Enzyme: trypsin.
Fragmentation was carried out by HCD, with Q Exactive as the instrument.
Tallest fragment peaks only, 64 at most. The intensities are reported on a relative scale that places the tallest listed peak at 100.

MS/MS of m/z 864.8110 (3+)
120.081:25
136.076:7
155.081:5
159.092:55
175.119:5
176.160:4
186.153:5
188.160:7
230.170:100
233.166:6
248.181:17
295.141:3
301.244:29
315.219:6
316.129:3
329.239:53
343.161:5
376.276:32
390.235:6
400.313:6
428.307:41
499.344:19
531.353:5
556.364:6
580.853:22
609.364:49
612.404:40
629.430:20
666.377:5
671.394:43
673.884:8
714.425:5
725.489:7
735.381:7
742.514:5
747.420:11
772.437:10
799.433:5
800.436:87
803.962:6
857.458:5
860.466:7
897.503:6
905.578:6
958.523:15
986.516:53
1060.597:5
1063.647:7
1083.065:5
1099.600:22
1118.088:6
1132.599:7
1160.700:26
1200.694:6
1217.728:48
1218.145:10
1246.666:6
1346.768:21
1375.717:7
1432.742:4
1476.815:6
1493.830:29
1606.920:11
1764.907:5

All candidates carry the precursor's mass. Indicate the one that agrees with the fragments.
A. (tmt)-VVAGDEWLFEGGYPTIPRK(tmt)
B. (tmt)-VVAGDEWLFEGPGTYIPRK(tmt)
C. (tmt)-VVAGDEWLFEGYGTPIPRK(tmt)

B, (tmt)-VVAGDEWLFEGPGTYIPRK(tmt).

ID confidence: 0.99
Fragment assignments: {"230.17": "intact tag", "800.44": "b6", "159.09": "W immonium", "986.52": "b7", "329.24": "b1", "609.36": "y9++", "1217.73": "y9", "671.39": "b5", "428.31": "b2", "612.40": "y3-NH3", "376.28": "y1", "1493.83": "y11", "301.24": "a1", "1160.70": "y8", "120.08": "F immonium", "1099.60": "b8", "580.85": "y8++", "1346.77": "y10", "629.43": "y3", "499.34": "b3", "958.52": "a7", "1606.92": "y12", "747.42": "y11++", "772.44": "a6", "673.88": "y10++", "1132.60": "y18++", "725.49": "y4-NH3", "1375.72": "b10", "136.08": "Y immonium", "1063.65": "y7", "400.31": "a2", "556.36": "b4", "803.96": "y12++", "1200.69": "y9-NH3", "905.58": "y5", "1476.82": "y11-NH3", "1246.67": "b9", "315.22": "y3++", "1083.07": "y17++", "343.16": "int VAGD", "155.08": "int GP", "742.51": "y4", "1432.74": "b11", "316.13": "int EW"}